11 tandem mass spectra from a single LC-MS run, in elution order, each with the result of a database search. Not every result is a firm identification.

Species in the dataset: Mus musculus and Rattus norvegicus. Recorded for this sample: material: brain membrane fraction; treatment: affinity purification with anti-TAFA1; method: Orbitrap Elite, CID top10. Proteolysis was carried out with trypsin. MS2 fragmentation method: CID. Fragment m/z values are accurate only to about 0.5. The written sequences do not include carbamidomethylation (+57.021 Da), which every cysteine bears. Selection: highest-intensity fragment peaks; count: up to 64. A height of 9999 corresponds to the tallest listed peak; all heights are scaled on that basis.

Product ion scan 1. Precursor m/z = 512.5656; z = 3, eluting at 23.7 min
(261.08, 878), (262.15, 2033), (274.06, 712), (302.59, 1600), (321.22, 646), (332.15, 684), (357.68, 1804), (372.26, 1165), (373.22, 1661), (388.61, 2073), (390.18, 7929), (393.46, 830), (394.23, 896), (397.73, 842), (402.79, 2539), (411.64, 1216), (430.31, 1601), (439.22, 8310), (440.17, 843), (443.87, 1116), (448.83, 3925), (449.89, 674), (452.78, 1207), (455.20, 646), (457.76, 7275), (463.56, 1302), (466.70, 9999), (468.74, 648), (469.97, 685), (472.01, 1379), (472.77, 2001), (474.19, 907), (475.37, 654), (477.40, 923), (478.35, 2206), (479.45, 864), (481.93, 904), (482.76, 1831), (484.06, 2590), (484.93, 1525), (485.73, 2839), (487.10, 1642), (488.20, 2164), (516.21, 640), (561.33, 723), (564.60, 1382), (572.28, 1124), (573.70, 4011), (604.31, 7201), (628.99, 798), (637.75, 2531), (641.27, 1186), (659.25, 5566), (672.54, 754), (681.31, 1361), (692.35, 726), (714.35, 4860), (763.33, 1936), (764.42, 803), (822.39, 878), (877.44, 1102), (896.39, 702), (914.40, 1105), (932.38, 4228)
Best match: not identified

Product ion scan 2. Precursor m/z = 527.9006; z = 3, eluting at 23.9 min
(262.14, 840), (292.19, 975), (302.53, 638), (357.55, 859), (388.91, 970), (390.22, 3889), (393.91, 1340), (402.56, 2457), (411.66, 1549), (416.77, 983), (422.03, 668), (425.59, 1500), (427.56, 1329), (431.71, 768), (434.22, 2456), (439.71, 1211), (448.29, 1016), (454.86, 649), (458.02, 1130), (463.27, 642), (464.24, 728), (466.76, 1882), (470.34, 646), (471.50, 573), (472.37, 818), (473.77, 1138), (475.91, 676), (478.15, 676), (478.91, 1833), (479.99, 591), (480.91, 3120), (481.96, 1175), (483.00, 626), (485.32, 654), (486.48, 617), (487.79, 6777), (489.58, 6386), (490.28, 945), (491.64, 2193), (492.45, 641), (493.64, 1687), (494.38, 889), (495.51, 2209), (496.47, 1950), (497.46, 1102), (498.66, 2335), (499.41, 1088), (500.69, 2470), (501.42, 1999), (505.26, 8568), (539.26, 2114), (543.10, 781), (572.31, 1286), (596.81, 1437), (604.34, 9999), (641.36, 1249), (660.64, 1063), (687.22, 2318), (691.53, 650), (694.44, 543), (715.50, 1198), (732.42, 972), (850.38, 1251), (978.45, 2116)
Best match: [Formyl]-NRDEGSYQVDQSR
P(correct): 0.80
Next best: NRDEGS[Formyl]YQVDQSR (0.05)
Peak annotations for the first candidate:
262.14 → y2
390.22 → y3
416.77 → b7-H2O++
425.59 → b7++
448.29 → y7++
480.91 → y12+++ or b8-H2O++
489.58 → b8++
505.26 → y4
539.26 → b9++
543.10 → b4
572.31 → a5
596.81 → b10++
604.34 → y5
687.22 → b6
732.42 → y6
850.38 → b7
978.45 → b8

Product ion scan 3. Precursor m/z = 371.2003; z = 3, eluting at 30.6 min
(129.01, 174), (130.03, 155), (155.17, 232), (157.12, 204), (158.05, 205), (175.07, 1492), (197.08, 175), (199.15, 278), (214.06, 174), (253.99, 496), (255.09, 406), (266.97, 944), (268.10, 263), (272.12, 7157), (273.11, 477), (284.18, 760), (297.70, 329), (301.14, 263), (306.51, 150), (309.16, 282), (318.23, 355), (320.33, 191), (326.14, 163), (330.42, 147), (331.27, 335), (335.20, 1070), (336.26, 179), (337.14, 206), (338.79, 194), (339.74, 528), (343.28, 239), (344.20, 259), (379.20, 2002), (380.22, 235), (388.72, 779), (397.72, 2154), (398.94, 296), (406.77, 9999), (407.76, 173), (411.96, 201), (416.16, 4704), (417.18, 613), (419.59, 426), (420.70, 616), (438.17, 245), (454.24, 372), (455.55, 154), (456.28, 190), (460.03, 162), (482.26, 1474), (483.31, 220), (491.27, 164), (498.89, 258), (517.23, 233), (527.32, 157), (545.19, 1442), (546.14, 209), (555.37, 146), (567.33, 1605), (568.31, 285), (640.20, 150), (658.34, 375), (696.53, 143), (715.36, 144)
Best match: RGSDELT[Dehydrated]VPR
P(correct): 0.35
Peak annotations:
157.12 → y1-H2O
158.05 → y1-NH3
175.07 → y1
272.12 → y2
301.14 → b3
416.16 → b4
417.18 → b4 isotope
420.70 → b8++
454.24 → y4
545.19 → b5
546.14 → b5 isotope
567.33 → y5
568.31 → y5 isotope
658.34 → b6

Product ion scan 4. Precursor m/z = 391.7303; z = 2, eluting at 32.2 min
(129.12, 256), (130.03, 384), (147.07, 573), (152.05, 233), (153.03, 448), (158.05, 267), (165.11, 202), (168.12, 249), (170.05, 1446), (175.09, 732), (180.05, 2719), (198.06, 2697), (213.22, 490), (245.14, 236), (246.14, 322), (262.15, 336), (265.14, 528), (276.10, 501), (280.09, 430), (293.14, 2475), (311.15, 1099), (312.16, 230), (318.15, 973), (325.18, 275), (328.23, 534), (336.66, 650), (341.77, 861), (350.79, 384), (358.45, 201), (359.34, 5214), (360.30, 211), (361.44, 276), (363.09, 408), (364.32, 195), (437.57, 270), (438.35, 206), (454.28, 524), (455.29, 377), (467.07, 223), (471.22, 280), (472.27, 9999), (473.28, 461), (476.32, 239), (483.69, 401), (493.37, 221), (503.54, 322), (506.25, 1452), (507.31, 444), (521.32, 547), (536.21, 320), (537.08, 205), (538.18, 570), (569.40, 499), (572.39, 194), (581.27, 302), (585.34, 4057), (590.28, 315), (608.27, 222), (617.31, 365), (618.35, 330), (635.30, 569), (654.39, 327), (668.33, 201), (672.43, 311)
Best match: none found

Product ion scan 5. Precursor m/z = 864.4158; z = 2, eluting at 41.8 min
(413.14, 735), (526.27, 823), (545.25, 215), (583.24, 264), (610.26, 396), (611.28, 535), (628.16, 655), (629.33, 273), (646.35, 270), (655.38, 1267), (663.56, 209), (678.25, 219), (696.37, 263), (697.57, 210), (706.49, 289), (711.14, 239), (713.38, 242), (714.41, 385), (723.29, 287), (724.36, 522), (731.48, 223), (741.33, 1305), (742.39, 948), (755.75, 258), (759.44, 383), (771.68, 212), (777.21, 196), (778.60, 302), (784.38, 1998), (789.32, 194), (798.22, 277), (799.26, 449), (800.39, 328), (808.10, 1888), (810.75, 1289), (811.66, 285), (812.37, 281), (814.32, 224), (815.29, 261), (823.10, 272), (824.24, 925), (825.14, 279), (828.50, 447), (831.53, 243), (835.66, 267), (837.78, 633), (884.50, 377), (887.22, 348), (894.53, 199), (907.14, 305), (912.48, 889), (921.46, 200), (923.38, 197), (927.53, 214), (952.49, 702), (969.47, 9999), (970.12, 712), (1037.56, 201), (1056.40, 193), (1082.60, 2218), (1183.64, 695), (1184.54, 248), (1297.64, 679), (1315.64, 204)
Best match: no reliable match

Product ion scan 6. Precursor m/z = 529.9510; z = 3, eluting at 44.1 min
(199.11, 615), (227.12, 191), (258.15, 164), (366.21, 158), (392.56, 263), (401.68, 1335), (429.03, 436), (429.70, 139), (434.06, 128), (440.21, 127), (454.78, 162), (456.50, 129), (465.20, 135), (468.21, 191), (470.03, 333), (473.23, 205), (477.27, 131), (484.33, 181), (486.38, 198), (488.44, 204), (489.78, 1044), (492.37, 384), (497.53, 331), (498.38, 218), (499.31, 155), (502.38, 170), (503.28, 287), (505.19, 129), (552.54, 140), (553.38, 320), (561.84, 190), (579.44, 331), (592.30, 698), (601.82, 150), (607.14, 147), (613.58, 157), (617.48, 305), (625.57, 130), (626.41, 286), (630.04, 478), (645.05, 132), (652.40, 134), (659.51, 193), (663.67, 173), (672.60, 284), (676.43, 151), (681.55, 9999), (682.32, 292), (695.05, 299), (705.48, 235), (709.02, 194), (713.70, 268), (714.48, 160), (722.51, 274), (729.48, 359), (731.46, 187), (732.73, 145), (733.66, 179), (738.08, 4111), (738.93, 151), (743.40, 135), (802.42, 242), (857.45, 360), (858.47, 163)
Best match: LIQE[Dehydrated]QHPEEELIK
P(correct): 0.85
Residues whose order the peaks leave open: E4-H6, P7-K13
Peak annotations:
199.11 → a2
617.48 → y10++
681.55 → y11++
738.08 → y12++
857.45 → y7
858.47 → y7 isotope

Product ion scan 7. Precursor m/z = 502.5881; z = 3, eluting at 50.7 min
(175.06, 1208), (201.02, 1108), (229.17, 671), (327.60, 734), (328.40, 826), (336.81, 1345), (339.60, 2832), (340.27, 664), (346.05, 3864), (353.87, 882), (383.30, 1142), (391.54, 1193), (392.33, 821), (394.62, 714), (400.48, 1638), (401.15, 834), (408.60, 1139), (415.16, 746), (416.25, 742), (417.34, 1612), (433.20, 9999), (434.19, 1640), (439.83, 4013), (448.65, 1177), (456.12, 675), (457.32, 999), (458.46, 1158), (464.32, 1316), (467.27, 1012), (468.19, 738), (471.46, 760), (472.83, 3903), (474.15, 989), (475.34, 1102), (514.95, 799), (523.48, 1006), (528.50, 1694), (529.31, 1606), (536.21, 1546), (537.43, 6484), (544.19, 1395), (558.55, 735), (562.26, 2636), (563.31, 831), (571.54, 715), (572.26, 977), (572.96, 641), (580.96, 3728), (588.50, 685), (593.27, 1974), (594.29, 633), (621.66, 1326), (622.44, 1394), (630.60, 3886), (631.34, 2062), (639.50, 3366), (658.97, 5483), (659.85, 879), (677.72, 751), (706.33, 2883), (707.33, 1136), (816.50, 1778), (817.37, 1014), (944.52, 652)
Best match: no reliable match

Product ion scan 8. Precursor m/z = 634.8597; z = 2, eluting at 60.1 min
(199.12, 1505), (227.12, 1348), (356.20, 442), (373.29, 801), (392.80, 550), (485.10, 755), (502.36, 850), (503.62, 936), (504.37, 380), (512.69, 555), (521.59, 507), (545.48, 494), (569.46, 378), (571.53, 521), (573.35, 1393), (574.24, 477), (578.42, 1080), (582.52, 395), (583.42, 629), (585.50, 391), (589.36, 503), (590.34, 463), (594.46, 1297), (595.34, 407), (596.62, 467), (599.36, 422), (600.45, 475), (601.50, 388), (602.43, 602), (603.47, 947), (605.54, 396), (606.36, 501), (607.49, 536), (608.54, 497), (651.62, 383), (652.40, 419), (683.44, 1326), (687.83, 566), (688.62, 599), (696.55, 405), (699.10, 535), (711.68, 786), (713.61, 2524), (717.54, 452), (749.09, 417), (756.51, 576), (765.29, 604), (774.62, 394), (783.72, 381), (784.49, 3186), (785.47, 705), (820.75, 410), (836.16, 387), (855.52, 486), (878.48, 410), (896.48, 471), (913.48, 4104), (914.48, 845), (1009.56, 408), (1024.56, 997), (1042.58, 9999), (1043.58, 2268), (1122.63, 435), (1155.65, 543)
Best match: LLEET[Dehydrated]QAELLK
P(correct): 0.55
Next best: LLEETQAE[Dehydrated]LLK (0.10)
Peak annotations for the first candidate:
199.12 → a2
227.12 → b2
356.20 → b3
373.29 → y3
392.80 → y7++
502.36 → y4
573.35 → y5
574.24 → y5 isotope
578.42 → y10++
683.44 → y6-H2O
784.49 → y7
785.47 → y7 isotope
878.48 → b8-H2O
913.48 → y8
914.48 → y8 isotope
1009.56 → b9
1024.56 → y9-H2O
1042.58 → y9
1043.58 → y9 isotope
1122.63 → b10
1155.65 → y10

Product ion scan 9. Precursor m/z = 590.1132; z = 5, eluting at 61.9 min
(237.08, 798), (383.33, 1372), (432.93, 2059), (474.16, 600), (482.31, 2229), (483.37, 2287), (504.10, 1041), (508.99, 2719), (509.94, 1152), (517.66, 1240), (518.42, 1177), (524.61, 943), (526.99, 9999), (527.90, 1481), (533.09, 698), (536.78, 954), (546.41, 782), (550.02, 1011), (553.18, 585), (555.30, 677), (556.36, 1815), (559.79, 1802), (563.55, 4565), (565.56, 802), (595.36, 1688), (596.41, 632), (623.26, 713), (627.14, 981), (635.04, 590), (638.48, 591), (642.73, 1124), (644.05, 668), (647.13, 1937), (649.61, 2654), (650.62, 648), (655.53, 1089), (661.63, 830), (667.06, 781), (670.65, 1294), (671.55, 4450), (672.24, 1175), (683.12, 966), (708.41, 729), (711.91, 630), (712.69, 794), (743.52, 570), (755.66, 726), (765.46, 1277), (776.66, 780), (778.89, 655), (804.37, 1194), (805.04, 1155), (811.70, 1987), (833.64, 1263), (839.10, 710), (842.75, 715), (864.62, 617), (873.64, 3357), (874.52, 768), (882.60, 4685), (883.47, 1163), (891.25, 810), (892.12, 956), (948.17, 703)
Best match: no confident match

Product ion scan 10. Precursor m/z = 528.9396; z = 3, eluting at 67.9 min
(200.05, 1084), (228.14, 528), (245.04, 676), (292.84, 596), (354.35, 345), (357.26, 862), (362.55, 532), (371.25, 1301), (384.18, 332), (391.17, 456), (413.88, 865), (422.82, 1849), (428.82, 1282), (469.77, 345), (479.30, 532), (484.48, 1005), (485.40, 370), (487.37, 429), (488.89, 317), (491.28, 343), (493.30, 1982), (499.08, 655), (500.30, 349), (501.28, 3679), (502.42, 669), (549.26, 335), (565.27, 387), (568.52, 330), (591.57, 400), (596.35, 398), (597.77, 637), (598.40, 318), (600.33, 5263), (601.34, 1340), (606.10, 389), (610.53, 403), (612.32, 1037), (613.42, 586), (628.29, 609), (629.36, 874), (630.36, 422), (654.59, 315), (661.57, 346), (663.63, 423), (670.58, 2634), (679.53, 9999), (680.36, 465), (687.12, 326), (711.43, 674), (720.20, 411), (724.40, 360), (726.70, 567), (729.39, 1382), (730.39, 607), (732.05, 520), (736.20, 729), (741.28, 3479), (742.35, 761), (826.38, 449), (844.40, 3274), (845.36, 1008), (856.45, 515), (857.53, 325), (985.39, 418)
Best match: no reliable match

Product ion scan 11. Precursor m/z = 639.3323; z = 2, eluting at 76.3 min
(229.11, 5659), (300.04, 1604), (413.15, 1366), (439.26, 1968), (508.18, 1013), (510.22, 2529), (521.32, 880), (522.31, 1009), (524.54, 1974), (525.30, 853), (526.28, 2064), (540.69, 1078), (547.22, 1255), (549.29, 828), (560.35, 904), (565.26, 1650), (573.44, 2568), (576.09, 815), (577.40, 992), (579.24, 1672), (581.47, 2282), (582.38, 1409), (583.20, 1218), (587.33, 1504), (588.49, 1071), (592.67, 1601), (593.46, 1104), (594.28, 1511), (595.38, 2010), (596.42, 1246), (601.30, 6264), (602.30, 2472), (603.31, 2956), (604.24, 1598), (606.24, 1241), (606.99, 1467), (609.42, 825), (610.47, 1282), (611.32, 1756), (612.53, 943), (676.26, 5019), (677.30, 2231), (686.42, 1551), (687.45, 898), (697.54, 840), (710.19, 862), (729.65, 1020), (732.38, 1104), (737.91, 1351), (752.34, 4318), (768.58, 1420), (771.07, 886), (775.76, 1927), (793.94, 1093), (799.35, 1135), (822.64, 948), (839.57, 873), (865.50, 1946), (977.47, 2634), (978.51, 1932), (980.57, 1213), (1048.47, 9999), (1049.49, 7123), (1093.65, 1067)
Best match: LALD[Dehydrated]MEIATYR
P(correct): 0.45
Next best: LALDME[Dehydrated]IATYR (0.10)
Peak annotations for the first candidate:
439.26 → y3
508.18 → b5-H2O
510.22 → y4
526.28 → b5
547.22 → y9++
752.34 → y6
839.57 → b8
980.57 → y8
1093.65 → y9